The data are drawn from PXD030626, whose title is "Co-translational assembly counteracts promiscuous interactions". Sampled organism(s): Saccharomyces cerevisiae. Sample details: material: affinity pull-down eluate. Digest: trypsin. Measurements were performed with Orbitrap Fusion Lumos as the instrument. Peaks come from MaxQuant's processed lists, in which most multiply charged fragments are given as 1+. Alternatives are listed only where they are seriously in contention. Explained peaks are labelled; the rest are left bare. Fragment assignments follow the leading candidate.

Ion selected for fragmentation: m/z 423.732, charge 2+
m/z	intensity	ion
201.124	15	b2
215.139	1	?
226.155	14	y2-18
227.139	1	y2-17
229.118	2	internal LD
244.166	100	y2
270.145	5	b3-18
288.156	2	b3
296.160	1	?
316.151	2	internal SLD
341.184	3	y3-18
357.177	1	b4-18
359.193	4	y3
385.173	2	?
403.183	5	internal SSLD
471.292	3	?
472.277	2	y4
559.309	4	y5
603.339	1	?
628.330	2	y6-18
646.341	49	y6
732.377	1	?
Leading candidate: SISSLDPK
Chance of being right: 0.99
Molecular formula: C36H63N9O14; Calculated monoisotopic mass: 845.4494 Da; Share of listed intensity explained: 96%; Cleavages seen: 5 of 7; Protein match: Nucleoporin NIC96 (NIC96, P34077); Species: Saccharomyces cerevisiae; Order not shown by the fragments: S1-I2, P7-K8